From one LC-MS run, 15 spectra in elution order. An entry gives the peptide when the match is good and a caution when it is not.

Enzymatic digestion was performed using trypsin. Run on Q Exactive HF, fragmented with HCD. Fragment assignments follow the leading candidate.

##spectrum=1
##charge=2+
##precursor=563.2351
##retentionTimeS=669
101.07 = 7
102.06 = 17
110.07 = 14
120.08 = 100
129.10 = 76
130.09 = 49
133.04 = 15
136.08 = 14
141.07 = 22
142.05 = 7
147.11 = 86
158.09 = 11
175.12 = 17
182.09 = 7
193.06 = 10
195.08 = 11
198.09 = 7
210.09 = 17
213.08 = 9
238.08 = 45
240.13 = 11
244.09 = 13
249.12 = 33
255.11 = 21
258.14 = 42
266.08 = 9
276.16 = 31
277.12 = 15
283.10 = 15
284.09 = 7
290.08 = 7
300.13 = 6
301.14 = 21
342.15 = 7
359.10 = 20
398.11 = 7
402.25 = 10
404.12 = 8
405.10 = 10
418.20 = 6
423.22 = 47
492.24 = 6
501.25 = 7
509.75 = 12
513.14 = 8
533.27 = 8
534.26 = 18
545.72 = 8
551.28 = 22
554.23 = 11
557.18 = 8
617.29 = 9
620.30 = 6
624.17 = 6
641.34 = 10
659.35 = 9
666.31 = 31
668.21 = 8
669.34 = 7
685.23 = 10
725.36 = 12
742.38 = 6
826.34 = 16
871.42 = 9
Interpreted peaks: y1 147.11 | y2 276.16 | y3 423.22 | y4 551.28 | y5 666.31 | y6 826.34 | b2 300.13 | y1-H2O 129.10 | y1-NH3 130.09 | y2-H2O 258.14 | y4-H2O 533.27 | y4-NH3 534.26 | b2-NH3 283.10 | b4-H2O 557.18 | b5-H2O 685.23 | a1 158.09 | precursor-H2O 2+ 554.23 | internal DQ 244.09 | internal FE-CO 249.12 | internal FE 277.12 | internal C[Carbamidomethyl]DQ 404.12 | imm Q 101.07 | imm E 102.06 | imm F 120.08 | imm C(cam) 133.04
Best hit: [Carbamidomethyl]-QNC[Carbamidomethyl]DQFEK, favoured, 75%

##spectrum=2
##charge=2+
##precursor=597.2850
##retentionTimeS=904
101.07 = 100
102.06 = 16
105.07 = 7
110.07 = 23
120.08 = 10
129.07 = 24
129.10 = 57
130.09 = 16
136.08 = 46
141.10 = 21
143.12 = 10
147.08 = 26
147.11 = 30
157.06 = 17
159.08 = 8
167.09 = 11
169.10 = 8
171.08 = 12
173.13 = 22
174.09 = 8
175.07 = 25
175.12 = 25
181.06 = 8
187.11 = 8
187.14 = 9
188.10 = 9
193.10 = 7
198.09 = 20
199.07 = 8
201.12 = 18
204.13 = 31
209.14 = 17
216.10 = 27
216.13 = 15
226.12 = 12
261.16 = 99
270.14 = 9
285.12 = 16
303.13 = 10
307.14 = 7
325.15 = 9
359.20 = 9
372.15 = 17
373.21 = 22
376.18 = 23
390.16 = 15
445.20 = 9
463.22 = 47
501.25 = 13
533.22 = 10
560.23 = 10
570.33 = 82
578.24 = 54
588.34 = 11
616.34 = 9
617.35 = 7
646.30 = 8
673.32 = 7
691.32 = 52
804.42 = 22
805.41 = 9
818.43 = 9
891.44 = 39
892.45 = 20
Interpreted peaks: y1 147.11 | y2 204.13 | y3 376.18 | y4 463.22 | y5 578.24 | y6 691.32 | y7 804.42 | y8 891.44 | b2 175.07 | b3 303.13 | b4 390.16 | b6 616.34 | y1-H2O 129.10 | y1-NH3 130.09 | y2-NH3 187.11 | y4-H2O 445.20 | y5-H2O 560.23 | y6-H2O 673.32 | y9-H2O 2+ 501.25 | b2-H2O 157.06 | b3-H2O 285.12 | b4-H2O 372.15 | a2 147.08 | imm Q 101.07
Best hit: SSQSLLDSD[Carbamidomethyl]GK, favoured, 70%

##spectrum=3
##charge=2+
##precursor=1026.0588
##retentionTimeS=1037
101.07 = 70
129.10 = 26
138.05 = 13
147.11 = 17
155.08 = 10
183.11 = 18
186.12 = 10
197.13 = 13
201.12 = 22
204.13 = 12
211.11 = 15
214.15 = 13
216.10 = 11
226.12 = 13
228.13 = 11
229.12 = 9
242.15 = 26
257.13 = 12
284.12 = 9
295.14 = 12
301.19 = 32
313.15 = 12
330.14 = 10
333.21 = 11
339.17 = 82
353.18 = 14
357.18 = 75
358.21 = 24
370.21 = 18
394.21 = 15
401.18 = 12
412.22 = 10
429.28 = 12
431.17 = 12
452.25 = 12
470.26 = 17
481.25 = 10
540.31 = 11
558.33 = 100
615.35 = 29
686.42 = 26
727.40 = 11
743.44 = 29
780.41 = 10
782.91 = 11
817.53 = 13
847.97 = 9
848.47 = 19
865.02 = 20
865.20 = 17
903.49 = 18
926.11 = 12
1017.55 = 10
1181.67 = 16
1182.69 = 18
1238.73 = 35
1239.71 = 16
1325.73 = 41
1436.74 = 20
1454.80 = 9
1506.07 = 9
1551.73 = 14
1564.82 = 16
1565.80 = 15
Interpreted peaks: y1 147.11 | y3 333.21 | y6 558.33 | y7 686.42 | y11 1181.67 | y13 1325.73 | y14 2+ 727.40 | y16 2+ 847.97 | b2 229.12 | b3 357.18 | b4 470.26 | y1-H2O 129.10 | y6-H2O 540.31 | y15-NH3 1564.82 | y15-NH3 2+ 782.91 | y17-NH3 2+ 903.49 | b2-H2O 211.11 | b3-H2O 339.17 | b4-H2O 452.25 | a2 201.12 | precursor-NH3 2+ 1017.55 | internal GP 155.08 | internal QL-CO 214.15 | internal QS 216.10 | internal PGA 226.12 | internal VQ 228.13 | internal QL 242.15 | internal QQ 257.13 | internal PE[Carbamidomethyl] 284.12 | internal PGAS 313.15 | internal QLQ 370.21 | internal QQSG 401.18 | internal PGASV 412.22 | imm Q 101.07
Best hit: EVQLQQSGPE[Carbamidomethyl]LVKPGASVK, uncertain, 40% or EVQLQQSGPELVK[Carbamidomethyl]PGASVK, outside chance, 30%
Localization is not certain.

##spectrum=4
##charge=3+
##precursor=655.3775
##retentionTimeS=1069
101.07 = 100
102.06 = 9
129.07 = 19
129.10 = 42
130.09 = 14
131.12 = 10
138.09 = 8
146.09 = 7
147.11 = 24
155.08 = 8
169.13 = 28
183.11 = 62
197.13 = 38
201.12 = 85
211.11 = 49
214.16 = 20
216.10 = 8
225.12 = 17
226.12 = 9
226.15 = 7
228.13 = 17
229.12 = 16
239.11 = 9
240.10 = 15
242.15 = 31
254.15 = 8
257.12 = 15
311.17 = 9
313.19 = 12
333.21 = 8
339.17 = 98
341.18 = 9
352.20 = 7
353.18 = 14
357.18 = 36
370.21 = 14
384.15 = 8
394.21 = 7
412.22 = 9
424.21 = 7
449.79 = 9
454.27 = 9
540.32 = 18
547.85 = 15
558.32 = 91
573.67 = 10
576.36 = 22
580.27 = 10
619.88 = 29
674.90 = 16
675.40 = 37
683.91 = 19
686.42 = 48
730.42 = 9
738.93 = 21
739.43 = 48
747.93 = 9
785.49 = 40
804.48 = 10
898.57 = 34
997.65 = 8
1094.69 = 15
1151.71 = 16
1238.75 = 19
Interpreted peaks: y1 147.11 | y3 333.21 | y6 558.32 | y7 686.42 | y8 785.49 | y9 898.57 | y9 2+ 449.79 | y10 997.65 | y11 1094.69 | y11 2+ 547.85 | y12 1151.71 | y12 2+ 576.36 | y13 1238.75 | y13 2+ 619.88 | y14 2+ 683.91 | y15 2+ 747.93 | y16 2+ 804.48 | b2 229.12 | b3 357.18 | y1-H2O 129.10 | y1-NH3 130.09 | y6-H2O 540.32 | y14-H2O 2+ 674.90 | y14-NH3 2+ 675.40 | y15-H2O 2+ 738.93 | y15-NH3 2+ 739.43 | b2-H2O 211.11 | b3-H2O 339.17 | a1 102.06 | a2 201.12 | internal GA 129.07 | internal GP 155.08 | internal PV-CO 169.13 | internal PV 197.13 | internal QL-CO 214.16 | internal QS 216.10 | internal PGA 226.12 | internal KP 226.15 | internal VQ 228.13 | internal QL 242.15 | internal GPV 254.15 | internal QQ 257.12 | internal SGPV 341.18 | internal QLQ 370.21 | internal PGASV 412.22 | imm Q 101.07
Best hit: EVQLQQSGPVLVKPGASVK, secure, 99%

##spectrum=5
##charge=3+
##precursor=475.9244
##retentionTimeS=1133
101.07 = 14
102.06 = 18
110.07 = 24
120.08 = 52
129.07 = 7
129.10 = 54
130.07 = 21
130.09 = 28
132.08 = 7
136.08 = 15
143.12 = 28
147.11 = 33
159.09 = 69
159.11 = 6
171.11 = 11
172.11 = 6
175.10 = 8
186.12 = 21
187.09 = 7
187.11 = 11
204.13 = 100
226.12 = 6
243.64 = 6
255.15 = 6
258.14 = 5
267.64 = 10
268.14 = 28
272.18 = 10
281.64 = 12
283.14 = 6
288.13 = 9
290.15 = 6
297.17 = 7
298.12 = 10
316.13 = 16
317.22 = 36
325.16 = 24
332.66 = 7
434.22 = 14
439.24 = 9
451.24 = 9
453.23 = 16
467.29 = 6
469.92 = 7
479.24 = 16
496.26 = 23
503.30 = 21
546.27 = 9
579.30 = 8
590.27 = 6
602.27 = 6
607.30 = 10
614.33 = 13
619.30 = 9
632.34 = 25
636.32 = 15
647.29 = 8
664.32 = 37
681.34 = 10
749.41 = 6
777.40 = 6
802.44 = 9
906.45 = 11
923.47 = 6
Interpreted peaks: y1 147.11 | y2 204.13 | y3 317.22 | y3 2+ 159.11 | y4 503.30 | y5 632.34 | y7 802.44 | b3 439.24 | b4 496.26 | b6 681.34 | b8 923.47 | y1-H2O 129.10 | y1-NH3 130.09 | y2-H2O 186.12 | y2-NH3 187.11 | y4-NH3 2+ 243.64 | y5-H2O 614.33 | b2-NH3 325.16 | b4-NH3 479.24 | b5-NH3 607.30 | b6-NH3 664.32 | b6-NH3 2+ 332.66 | b7-NH3 777.40 | b8-NH3 906.45 | b8-H2O 2+ 453.23 | b9-H2O 2+ 546.27 | precursor-H2O 3+ 469.92 | internal GL-CO 143.12 | internal GL 171.11 | internal PGQ 283.14 | internal EW-CO 288.13 | internal EW-H2O 298.12 | internal EW 316.13 | imm Q 101.07 | imm E 102.06 | imm W 159.09
Best hit: [Carbamidomethyl]-QRPGQGLEWIGK, outside chance, 35%

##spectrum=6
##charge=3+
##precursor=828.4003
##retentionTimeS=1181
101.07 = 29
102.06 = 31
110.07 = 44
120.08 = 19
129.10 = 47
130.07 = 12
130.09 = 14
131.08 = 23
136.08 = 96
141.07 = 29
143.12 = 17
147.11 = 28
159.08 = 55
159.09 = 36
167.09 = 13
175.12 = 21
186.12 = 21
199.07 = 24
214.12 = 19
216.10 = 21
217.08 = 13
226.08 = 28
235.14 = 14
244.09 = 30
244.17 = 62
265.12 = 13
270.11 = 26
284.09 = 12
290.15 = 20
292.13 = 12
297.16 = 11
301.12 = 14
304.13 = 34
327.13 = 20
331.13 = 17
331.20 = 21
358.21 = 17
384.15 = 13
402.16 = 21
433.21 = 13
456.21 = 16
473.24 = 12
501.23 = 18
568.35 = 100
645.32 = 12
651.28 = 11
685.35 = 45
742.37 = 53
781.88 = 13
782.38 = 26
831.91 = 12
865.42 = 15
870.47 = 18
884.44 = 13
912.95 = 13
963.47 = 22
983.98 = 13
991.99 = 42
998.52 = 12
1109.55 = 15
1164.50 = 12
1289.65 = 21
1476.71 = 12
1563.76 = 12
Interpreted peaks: y1 147.11 | y2 244.17 | y3 331.20 | y5 645.32 | y6 742.37 | y7 870.47 | y8 998.52 | y10 1289.65 | y12 2+ 781.88 | y14 2+ 912.95 | y15 2+ 963.47 | y16 2+ 991.99 | b2 159.08 | b4 402.16 | b5 501.23 | y1-H2O 129.10 | y1-NH3 130.09 | y9-NH3 1109.55 | b2-H2O 141.07 | b3-H2O 270.11 | b4-H2O 384.15 | a2 131.08 | a5 473.24 | internal NV-CO 186.12 | internal SE-H2O 199.07 | internal NV 214.12 | internal QS 216.10 | internal SE 217.08 | internal EN-H2O 226.08 | internal EN 244.09 | internal TY 265.12 | internal YQ 292.13 | internal SEN 331.13 | imm Q 101.07 | imm E 102.06 | imm Y 136.08 | imm W 159.09
Best hit: ASENVGTYVSWYQQKPE[Carbamidomethyl]QSPK, uncertain, 40% or ASENVGTYVSWYQQK[Carbamidomethyl]PEQSPK, outside chance, 35%
Localization is not certain.

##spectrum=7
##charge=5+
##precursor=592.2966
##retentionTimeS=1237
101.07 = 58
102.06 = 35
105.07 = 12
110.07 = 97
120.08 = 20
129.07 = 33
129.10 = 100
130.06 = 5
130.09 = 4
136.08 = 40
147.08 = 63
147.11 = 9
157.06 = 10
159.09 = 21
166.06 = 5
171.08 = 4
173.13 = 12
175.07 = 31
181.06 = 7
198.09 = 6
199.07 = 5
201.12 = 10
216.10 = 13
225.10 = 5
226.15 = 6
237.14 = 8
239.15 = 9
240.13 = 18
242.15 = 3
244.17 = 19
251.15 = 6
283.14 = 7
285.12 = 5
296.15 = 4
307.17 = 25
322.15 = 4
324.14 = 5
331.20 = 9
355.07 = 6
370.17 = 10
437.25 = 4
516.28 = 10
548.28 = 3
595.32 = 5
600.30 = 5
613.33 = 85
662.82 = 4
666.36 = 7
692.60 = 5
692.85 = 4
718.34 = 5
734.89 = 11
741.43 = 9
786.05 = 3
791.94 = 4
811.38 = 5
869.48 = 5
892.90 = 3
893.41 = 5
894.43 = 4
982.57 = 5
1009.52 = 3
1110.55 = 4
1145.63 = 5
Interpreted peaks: y1 147.11 | y2 244.17 | y3 331.20 | y5 516.28 | y6 613.33 | y6 2+ 307.17 | y7 741.43 | y8 869.48 | y9 982.57 | y10 1145.63 | y11 2+ 666.36 | y12 2+ 734.89 | y20 3+ 786.05 | b2 175.07 | y1-H2O 129.10 | y1-NH3 130.09 | y2-H2O 226.15 | y6-H2O 595.32 | b2-H2O 157.06 | b3-H2O 285.12 | a2 147.08 | internal SL-CO 173.13 | internal SQ-H2O 198.09 | internal SL 201.12 | internal SQ 216.10 | internal HS 225.10 | internal VH 237.14 | internal LQ 242.15 | internal LH 251.15 | internal PGQ 283.14 | internal HW-CO 296.15 | internal HW 324.14 | internal PGQS 370.17 | internal SLVH 437.25 | imm Q 101.07 | imm H 110.07 | imm Y 136.08 | imm W 159.09
Best hit: SSQSLVHSN[Deamidated]GNTYLHWYLQKPGQSPK, uncertain, 55% or SSQSLVHSNGN[Deamidated]TYLHWYLQKPGQSPK, uncertain, 40%
Localization is not certain.

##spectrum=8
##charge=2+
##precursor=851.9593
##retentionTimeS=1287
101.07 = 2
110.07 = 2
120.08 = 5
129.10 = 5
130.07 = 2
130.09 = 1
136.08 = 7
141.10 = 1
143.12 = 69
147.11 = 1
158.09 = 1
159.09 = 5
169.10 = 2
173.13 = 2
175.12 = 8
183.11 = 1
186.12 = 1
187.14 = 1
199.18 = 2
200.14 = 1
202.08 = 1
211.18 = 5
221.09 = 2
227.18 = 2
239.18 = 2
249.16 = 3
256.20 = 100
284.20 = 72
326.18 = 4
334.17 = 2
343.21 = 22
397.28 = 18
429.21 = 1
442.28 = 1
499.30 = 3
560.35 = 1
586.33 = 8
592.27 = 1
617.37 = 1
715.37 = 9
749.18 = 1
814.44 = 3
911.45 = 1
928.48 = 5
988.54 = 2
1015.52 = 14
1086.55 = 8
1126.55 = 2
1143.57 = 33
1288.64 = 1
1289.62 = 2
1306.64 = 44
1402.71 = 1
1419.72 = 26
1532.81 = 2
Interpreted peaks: y1 175.12 | y3 343.21 | y4 442.28 | y5 499.30 | y6 586.33 | y7 715.37 | y8 814.44 | y9 928.48 | y10 1015.52 | y11 1086.55 | b5 617.37 | b9 988.54 | y1-NH3 158.09 | y3-NH3 326.18 | y9-NH3 911.45 | a1 129.10 | imm Y 136.08
Best hit: [Carbamyl]-LLIYAASNVESGVPAR, favoured, 65%

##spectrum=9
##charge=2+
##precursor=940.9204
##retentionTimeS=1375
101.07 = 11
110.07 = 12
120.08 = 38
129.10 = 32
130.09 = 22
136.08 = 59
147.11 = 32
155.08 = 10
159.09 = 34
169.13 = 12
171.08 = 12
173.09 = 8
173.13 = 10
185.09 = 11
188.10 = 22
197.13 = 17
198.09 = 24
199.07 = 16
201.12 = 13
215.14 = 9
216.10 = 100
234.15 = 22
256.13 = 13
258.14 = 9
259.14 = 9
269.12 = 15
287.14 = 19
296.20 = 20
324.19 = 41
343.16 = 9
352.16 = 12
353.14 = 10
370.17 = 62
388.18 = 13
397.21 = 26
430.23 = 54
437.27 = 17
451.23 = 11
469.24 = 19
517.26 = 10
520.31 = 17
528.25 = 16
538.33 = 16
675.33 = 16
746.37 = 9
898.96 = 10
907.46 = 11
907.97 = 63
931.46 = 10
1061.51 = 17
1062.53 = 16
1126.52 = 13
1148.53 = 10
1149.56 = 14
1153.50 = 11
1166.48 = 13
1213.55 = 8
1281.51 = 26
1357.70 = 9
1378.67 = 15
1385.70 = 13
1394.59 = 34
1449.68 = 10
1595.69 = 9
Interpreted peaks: y1 147.11 | y2 234.15 | y3 397.21 | y4 528.25 | y10 1166.48 | y11 1281.51 | y12 1394.59 | b2 216.10 | b3 287.14 | b4 388.18 | y1-H2O 129.10 | y1-NH3 130.09 | b2-H2O 198.09 | b2-NH3 199.07 | b3-H2O 269.12 | b4-H2O 370.17 | b5-H2O 469.24 | a2 188.10 | a3 259.14 | internal TA-H2O 155.08 | internal TA 173.09 | internal TV-CO 173.13 | internal TV 201.12 | imm F 120.08 | imm Y 136.08
Best hit: NTATVLDSD[Dehydrated]GSYFMYSK, uncertain, 50% or NTATVLDS[Dehydrated]DGSYFMYSK, outside chance, 15% or NTATVLDSDGS[Dehydrated]YFMYSK, outside chance, 15%
Localization is not certain.

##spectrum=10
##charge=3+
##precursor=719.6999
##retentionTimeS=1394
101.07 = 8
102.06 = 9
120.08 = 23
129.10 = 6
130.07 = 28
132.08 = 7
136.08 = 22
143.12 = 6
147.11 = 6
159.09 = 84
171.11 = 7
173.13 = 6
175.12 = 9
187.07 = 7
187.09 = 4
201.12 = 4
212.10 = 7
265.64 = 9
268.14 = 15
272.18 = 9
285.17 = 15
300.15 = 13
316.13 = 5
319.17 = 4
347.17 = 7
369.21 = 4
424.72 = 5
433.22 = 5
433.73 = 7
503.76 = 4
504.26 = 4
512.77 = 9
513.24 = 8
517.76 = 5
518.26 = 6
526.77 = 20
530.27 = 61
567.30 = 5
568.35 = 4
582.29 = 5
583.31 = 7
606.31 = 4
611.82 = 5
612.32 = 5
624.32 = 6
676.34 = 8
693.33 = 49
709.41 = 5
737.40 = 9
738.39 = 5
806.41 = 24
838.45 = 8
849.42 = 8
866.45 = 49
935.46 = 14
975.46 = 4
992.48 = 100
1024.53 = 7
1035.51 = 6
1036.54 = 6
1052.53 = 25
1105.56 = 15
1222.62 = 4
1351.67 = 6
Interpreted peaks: y1 175.12 | y4 433.22 | y5 530.27 | y5 2+ 265.64 | y6 693.33 | y6 2+ 347.17 | y7 806.41 | y8 935.46 | y9 992.48 | y10 1105.56 | b2 285.17 | b5 567.30 | b6 624.32 | b7 737.40 | b7 2+ 369.21 | b8 866.45 | b8 2+ 433.73 | b9 1052.53 | b9 2+ 526.77 | b10 2+ 583.31 | b11 2+ 611.82 | b12 1351.67 | b12 2+ 676.34 | y9-NH3 975.46 | b2-NH3 268.14 | b6-H2O 606.31 | b8-NH3 849.42 | b8-H2O 2+ 424.72 | b9-NH3 1035.51 | b9-H2O 2+ 517.76 | b9-NH3 2+ 518.26 | a1 101.07 | a7 709.41 | a8 838.45 | a9 1024.53 | internal GL-CO 143.12 | internal GL 171.11 | internal GE 187.07 | internal GLE 300.15 | internal EW 316.13 | internal PGQGLE 582.29 | imm E 102.06 | imm Y 136.08 | imm W 159.09 | b11 2+ iso1 612.32
Best hit: QRPGQGLEWIGEIYPSNGR, favoured, 75%

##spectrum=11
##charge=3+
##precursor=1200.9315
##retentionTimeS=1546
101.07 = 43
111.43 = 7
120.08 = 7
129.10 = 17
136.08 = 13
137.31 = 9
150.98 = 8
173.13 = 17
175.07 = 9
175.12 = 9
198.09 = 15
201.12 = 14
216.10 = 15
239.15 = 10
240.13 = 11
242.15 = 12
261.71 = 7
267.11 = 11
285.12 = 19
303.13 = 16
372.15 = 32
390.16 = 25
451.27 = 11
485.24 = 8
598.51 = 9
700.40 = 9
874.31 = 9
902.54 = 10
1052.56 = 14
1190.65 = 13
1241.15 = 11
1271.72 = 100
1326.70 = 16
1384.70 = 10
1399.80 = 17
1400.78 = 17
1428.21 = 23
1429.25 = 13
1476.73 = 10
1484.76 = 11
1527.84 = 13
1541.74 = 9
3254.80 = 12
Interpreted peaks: y1 175.12 | y3 451.27 | y7 902.54 | y11 1271.72 | y12 1399.80 | y12 2+ 700.40 | y13 1527.84 | y17 2+ 1052.56 | y19 2+ 1190.65 | y20 2+ 1241.15 | y22 2+ 1326.70 | y25 2+ 1484.76 | b2 175.07 | b3 303.13 | b4 390.16 | b3-H2O 285.12 | b4-H2O 372.15 | b5-H2O 485.24 | internal SL-CO 173.13 | internal SQ-H2O 198.09 | internal SL 201.12 | internal SQ 216.10 | internal LQ 242.15 | imm Q 101.07 | imm Y 136.08
Best hit: SSQSLENSN[Deamidated]GNTYLNWYLQKPGQSPQLLIYR with an M+1 precursor, favoured, 75% or SSQSLEN[Deamidated]SNGNTYLNWYLQKPGQSPQLLIYR with an M+1 precursor, outside chance, 10%

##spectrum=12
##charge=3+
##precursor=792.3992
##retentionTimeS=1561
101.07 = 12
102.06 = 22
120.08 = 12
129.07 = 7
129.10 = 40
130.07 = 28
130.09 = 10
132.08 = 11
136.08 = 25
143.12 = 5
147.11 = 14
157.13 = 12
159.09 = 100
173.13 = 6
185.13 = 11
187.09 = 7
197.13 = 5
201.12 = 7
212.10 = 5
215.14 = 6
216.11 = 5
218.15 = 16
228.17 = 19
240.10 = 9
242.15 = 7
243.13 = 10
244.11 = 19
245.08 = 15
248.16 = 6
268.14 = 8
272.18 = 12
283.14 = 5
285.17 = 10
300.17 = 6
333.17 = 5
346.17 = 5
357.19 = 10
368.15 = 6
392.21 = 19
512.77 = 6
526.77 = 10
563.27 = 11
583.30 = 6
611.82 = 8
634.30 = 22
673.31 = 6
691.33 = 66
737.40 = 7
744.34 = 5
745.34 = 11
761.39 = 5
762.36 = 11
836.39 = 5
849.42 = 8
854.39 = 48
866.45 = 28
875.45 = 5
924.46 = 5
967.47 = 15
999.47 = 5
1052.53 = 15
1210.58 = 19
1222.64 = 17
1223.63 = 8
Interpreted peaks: y1 147.11 | y2 248.16 | y6 563.27 | y7 691.33 | y7 2+ 346.17 | y8 854.39 | y9 967.47 | y11 1210.58 | b2 285.17 | b7 737.40 | b8 866.45 | b9 1052.53 | b9 2+ 526.77 | b10 2+ 583.30 | b11 1222.64 | b11 2+ 611.82 | b13 2+ 761.39 | y1-H2O 129.10 | y1-NH3 130.09 | y7-H2O 673.31 | y8-H2O 836.39 | b2-NH3 268.14 | b8-NH3 849.42 | a1 101.07 | internal LE-CO 215.14 | internal GW-CO 216.11 | internal LE 243.13 | internal GW 244.11 | internal WI-CO 272.18 | internal PGQ 283.14 | internal WI 300.17 | internal WIG 357.19 | imm E 102.06 | imm Y 136.08 | imm W 159.09
Best hit: QRPGQGLEWIGWIYQGSGNTK, favoured, 75%

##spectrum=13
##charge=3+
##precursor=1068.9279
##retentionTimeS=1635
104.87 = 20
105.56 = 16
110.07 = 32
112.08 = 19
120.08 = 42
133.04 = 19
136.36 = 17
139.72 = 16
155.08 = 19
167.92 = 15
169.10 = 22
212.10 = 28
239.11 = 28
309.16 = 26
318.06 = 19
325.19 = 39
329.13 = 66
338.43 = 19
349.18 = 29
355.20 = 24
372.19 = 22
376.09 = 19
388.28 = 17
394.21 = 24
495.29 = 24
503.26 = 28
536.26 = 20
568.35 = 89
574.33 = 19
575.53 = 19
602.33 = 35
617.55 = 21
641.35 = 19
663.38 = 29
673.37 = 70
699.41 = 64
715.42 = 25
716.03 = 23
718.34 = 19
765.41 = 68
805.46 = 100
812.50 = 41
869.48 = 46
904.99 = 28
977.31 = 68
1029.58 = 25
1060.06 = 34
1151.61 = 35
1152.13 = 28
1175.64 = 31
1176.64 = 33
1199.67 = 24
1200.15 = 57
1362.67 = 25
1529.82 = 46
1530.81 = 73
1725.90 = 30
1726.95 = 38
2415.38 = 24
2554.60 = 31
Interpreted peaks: y6 699.41 | y7 812.50 | y10 1175.64 | y14 1529.82 | y14 2+ 765.41 | y24 2+ 1199.67 | b10 805.46 | internal GPG 212.10 | internal PGAV 325.19 | internal PPPG 349.18 | internal VPTG 355.20 | internal PAPGA 394.21 | internal PGAVAV 495.29 | internal PPPGPG 503.26 | imm F 120.08 | y10 iso1 1176.64 | y14 iso1 1530.81
Best hit: AAPAPGAVAVPPPGPGVAPVPTGVFTDIPISNIR with an M+2 precursor, uncertain, 60%

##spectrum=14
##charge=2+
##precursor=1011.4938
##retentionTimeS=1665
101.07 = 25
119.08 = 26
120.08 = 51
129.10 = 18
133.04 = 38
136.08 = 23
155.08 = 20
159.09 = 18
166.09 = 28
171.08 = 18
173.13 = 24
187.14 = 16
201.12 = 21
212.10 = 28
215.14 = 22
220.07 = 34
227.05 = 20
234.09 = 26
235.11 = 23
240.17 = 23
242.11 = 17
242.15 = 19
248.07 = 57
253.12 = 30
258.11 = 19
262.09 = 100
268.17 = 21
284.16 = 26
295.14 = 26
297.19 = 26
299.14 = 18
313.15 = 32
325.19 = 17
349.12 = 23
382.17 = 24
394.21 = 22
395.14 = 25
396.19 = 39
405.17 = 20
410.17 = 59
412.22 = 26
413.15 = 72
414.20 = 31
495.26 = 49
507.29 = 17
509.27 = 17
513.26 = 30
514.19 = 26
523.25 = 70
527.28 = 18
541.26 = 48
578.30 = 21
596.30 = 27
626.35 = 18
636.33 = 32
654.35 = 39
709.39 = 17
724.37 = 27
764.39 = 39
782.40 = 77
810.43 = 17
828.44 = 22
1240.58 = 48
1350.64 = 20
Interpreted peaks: y1 166.09 | y2 253.12 | y3 413.15 | y4 514.19 | y11 1240.58 | b6 541.26 | b7 654.35 | b8 782.40 | y2-H2O 235.11 | y3-H2O 395.14 | y12-H2O 1350.64 | b5-H2O 410.17 | b6-H2O 523.25 | b7-H2O 636.33 | b8-H2O 764.39 | a6 513.26 | a7 626.35 | internal GPG 212.10 | internal SGP 242.11 | internal PGI 268.17 | internal QPS-H2O 295.14 | internal SGPG 299.14 | internal QPS 313.15 | internal GPGI 325.19 | internal TC[Carbamidomethyl]S 349.12 | internal PSQT 414.20 | internal PSQTL 527.28 | imm Q 101.07 | imm F 120.08 | imm C(cam) 133.04
Best hit: ESGPGILQPSQTLSLTC[Carbamidomethyl]SF, probable, 90%

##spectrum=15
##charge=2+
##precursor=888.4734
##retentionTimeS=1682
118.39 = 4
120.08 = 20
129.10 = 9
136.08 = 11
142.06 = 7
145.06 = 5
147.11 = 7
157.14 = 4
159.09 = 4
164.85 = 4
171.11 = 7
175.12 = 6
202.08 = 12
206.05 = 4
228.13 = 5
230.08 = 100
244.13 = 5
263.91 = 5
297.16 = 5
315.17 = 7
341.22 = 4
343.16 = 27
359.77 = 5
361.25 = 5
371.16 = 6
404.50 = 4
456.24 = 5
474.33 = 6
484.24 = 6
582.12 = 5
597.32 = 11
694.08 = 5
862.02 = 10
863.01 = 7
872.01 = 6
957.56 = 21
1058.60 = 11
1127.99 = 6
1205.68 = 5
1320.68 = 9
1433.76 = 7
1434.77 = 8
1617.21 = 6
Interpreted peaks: y1 147.11 | y3 361.25 | y4 474.33 | y9 957.56 | y10 1058.60 | y11 1205.68 | y13 1433.76 | b2 230.08 | b3 343.16 | b4 456.24 | y1-H2O 129.10 | a1 145.06 | a2 202.08 | a3 315.17 | internal GI 171.11 | internal PGSE 371.16 | internal PGSEL 484.24 | internal PGSELL 597.32 | imm F 120.08 | y13 iso1 1434.77
Best hit: [Carbamidomethyl]-DGIIDFTPGSELLITK, favoured, 70%